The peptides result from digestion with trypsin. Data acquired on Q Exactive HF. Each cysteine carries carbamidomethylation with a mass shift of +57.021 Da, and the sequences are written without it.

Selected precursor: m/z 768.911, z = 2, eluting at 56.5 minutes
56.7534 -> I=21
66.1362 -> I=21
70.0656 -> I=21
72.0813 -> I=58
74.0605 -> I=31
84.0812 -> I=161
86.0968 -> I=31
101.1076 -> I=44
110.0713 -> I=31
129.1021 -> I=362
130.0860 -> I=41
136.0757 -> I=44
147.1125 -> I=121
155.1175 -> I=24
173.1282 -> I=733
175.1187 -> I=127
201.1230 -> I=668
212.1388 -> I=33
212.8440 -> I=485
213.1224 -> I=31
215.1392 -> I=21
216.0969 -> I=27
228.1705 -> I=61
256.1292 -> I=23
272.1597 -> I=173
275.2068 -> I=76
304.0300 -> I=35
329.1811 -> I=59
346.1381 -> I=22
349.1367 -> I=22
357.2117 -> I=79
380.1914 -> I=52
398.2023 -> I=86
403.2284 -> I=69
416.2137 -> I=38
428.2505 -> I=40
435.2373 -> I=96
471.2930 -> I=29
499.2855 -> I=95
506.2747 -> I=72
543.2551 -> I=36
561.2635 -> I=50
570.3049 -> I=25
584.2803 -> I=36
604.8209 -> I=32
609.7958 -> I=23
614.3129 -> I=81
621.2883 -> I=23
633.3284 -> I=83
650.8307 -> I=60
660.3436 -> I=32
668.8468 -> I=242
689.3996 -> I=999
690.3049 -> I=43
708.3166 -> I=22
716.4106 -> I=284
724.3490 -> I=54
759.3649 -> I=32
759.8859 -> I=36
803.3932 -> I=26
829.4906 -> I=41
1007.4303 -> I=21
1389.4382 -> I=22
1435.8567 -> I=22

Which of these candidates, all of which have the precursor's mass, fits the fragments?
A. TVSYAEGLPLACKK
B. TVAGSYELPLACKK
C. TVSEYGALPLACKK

B, namely TVAGSYELPLACKK.

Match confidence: 99%
Peak labels: {"70.0656": "imm(P)", "72.0813": "imm(V)", "74.0605": "a(1)", "84.0812": "imm(K-NH3)", "86.0968": "imm(L/I)", "101.1076": "imm(K)", "129.1021": "y(1)-H2O", "130.0860": "y(1)-NH3", "136.0757": "imm(Y)", "147.1125": "y(1)", "173.1282": "a(2)", "201.1230": "b(2)", "216.0969": "internal-AGS", "272.1597": "b(3)", "275.2068": "y(2)", "329.1811": "b(4)", "398.2023": "b(5)-H2O", "416.2137": "b(5)", "435.2373": "y(3)", "506.2747": "y(4)", "561.2635": "b(6)-H2O", "570.3049": "internal-PLACK", "604.8209": "y(10)^2+", "633.3284": "y(11)^2+", "668.8468": "y(12)^2+", "690.3049": "b(7)-H2O", "708.3166": "b(7)", "716.4106": "y(6)", "803.3932": "b(8)-H2O", "829.4906": "y(7)"}